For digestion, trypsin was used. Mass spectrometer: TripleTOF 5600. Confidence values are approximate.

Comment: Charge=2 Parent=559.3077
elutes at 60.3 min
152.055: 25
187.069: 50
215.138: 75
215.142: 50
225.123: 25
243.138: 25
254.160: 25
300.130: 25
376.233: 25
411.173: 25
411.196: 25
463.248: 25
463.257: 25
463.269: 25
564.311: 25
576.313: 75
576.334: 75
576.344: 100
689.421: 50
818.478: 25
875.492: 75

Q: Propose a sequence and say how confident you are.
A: EIGEILSTAGK (confidence 99%)

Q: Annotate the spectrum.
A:
215.138	a2
225.123	b2-H2O
243.138	b2
411.196	b4-H2O
463.248	y5
576.334	y6
689.421	y7
818.478	y8
875.492	y9

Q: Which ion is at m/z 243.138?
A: The identity of the m/z 243.138 peak is b2: the first 2 residues (EI), charge 1+.